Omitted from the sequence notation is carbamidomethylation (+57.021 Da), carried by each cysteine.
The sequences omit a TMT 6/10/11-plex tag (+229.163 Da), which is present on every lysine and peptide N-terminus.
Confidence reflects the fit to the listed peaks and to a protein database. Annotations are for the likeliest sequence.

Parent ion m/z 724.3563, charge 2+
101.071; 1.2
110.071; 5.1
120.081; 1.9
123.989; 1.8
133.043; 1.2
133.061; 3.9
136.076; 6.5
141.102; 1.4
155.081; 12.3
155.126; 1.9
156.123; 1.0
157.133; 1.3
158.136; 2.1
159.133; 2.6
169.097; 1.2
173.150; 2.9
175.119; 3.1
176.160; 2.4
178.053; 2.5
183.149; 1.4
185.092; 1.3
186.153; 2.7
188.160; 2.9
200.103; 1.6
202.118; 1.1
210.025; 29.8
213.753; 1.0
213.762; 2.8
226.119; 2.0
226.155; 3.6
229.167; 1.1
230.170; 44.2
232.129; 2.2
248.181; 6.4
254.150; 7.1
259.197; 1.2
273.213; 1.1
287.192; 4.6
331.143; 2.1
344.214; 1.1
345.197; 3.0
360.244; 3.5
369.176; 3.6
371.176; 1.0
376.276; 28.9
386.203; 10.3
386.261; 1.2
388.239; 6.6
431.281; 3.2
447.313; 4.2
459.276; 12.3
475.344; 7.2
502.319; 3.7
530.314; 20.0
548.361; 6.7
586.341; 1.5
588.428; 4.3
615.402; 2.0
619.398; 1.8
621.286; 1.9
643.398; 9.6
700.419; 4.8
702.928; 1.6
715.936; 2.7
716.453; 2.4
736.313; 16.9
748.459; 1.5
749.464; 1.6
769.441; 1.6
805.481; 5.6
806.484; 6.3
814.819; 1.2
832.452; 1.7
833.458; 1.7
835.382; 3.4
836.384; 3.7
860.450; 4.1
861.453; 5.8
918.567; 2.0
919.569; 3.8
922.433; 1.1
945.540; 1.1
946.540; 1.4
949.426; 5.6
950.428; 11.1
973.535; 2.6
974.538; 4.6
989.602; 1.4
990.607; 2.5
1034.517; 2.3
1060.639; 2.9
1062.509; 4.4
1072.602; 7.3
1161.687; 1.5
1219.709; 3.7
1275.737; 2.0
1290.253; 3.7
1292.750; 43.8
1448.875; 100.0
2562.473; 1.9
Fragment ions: 133.061 y1 | 232.129 y2 | 386.203 y4 | 621.286 b4 | 736.313 b5 | 835.382 b6 | 949.426 b7 | 1062.509 b8 | 369.176 y4-NH3 | 1034.517 a8 | 133.043 imm. C(cam) | 230.170 whole tag
Putative peptide: SSGCDVNLPGVN, good, 85%; or other, speculative, 15%
Formula: C56[13C]4H99N16[15N]O22S | Theoretical neutral mass: 1446.6976 Da | Bond coverage: 7 of 11 | From protein: Neuroblast differentiation-associated protein AHNAK (AHNAK, Q09666) | Location: 5499-5510 | Protein's organism: Homo sapiens | Observed mass: 1446.698 Da | Specificity: one end was not made by the enzyme

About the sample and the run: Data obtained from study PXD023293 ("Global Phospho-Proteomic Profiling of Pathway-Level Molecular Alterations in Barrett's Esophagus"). Sample from Homo sapiens. Experimental condition: material: esophageal biopsy; multiplexed: Barrett's esophagus, paired adjacent normal and non-Barrett's control biopsies. The peptides come from proteins digested with trypsin. Mass spectrometer used: Q Exactive HF-X. Where isotope peaks gave a fragment's charge, it was converted to its singly charged m/z.